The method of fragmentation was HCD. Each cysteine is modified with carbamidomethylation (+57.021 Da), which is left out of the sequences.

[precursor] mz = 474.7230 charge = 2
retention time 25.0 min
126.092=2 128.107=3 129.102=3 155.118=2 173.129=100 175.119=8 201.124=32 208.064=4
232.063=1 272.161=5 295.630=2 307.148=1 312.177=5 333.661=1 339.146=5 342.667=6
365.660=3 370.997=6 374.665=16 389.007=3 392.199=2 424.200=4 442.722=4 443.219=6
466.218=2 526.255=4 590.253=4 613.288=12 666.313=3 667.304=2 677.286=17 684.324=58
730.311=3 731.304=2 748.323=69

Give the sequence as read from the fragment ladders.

Precursor m/z 474.7230, charge 2+, neutral mass 947.431 Da.

y series, C-terminal residue first, counted from water plus a proton (19.018):
y1 175.119: +156.101 = R
y2 312.177: +137.058 = H
y3 443.219: +131.042 = M
y4 590.253: +147.034 = M(+15.99)
y5 677.286: +87.033 = S
y6 748.323: +71.037 = A
The last y ion falls 200.12 short of MH+, which corresponds to tentatively L/I + S, or T + V, order unknown

Reading from the N-terminal end, the b series starts at a proton (1.007):
b2 201.124: +200.117 = tentatively L/I + S, or T + V, order unknown
b3 272.161: +71.037 = A

What the steps support is {200.117}ASM[+15.9949]MHR; they leave the rest open.

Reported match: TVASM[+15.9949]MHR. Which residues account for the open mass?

Gap 200.117 -> TV (200.116)
Its calculated mass is 947.432 Da, and the precursor gives 947.431.

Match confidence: fairly high
Annotated peaks: 175.119 is y1, 312.177 is y2, 443.219 is y3, 590.253 is y4, 295.630 is y4²⁺, 677.286 is y5, 339.146 is y5²⁺, 748.323 is y6, 374.665 is y6²⁺, 424.200 is y7²⁺, 201.124 is b2, 272.161 is b3, 526.255 is y4-CH4SO, 613.288 is y5-CH4SO, 307.148 is y5-CH4SO²⁺, 684.324 is y6-CH4SO, 730.311 is y6-H2O, 731.304 is y6-NH3, 342.667 is y6-CH4SO²⁺, 365.660 is y6-H2O²⁺, 392.199 is y7-CH4SO²⁺, 173.129 is a2, 442.722 is p-CH4SO²⁺